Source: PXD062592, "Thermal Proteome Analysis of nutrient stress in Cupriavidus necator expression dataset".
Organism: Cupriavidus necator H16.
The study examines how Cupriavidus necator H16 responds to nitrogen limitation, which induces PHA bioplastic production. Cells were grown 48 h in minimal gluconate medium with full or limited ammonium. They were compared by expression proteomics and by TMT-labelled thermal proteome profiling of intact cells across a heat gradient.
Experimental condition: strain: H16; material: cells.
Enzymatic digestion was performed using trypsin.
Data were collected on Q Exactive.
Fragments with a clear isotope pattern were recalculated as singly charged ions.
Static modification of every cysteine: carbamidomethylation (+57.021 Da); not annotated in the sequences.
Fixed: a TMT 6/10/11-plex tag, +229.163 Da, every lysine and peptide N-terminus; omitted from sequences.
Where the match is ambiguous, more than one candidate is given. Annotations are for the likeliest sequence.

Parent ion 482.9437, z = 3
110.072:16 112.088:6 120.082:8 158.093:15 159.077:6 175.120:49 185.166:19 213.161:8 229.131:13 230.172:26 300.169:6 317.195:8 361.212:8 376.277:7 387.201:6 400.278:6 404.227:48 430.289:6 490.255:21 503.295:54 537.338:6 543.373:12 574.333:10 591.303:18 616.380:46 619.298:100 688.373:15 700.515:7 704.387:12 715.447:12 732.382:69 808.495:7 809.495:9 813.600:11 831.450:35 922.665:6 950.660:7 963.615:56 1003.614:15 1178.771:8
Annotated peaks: b3 619.298, b4 732.382, y5 503.295, y1 175.120, y4 404.227, y6 616.380, b5 831.450, tag ion 230.172, b2 490.255, internal-IV-CO 185.166, a3 591.303, y1-NH3 158.093, y2-NH3 229.131, a4 704.387, y7 715.447, y3 317.195, internal-IV 213.161, b1 361.212, internal-SA 159.077, immonium R-NH3 112.088, y4-NH3 387.201, y3-NH3 300.169
Candidates, best first:
* MEEIVIVSAAR	99%
PTMs: only the fixed ones; Chemical formula: C60[13C]4H112N15[15N]O19S; Calculated mass: 1445.8115 Da; Precursor mass error: -1.5 ppm; Share of listed intensity explained: 73%; Bonds covered: 9 of 10; Source protein: Acetyl-CoA C-acyltransferase (H16_A0170, Q0KF99); Residues: 1-11; Neutral mass: 1445.809 Da; Residues whose order the peaks leave open: none